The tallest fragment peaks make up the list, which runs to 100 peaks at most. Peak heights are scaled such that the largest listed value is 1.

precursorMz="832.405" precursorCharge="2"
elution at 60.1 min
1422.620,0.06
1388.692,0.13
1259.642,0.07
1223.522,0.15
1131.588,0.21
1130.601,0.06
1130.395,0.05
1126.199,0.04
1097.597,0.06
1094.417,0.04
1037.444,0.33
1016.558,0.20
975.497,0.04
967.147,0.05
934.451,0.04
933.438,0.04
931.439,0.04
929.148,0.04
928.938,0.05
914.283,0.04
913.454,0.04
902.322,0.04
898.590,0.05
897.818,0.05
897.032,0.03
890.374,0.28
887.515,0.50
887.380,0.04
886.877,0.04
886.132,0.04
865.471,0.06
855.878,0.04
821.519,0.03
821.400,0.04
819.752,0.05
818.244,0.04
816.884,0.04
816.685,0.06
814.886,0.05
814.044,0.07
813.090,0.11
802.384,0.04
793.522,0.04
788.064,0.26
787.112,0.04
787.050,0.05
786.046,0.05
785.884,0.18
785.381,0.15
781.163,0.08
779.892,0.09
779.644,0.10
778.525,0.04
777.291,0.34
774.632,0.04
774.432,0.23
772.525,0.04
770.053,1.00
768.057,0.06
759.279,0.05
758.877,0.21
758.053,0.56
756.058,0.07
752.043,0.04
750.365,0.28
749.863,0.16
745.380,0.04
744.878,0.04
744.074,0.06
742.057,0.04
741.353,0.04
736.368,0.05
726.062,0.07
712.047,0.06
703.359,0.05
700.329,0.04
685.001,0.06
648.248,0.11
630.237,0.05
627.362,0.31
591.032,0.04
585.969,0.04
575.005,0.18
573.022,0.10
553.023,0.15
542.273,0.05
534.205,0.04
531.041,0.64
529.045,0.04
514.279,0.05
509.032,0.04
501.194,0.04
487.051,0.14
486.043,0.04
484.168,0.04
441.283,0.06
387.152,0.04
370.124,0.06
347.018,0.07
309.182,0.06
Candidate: LKQAWFIENEEQE
Estimated confidence: confident
Other possibilities: none
Mods: none | Theoretical neutral mass: 1662.7890 Da | Intensity explained: 34% | Protein match: Annexin A1 (ANXA1, P04083) | Observed mass: 1662.795 Da | Residues whose order the peaks leave open: L1-K2, Q3-A4
Peak identities:
534.205 → y4
648.248 → y5
777.291 → y6
890.374 → y7
1037.444 → y8
1223.522 → y9
1422.620 → y11
441.283 → b4
627.362 → b5
774.432 → b6
887.515 → b7
1016.558 → b8
1130.601 → b9
1259.642 → b10
1388.692 → b11
758.877 → b12++
387.152 → y3-H2O
630.237 → y5-H2O
759.279 → y6-H2O
750.365 → b12-NH3++
501.194 → int NEEQ
514.279 → int KQAW

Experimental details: The sample analysed here came from Homo sapiens. Conditions of this sample: material: CUSA fluid from tumor core; clinical group: newly diagnosed glioblastoma; extract: <10 kDa filtrate, intact peptides (FASP); pooling: pooled across patients. Prep note: protease digestion skipped. Instrument = LTQ Orbitrap Elite.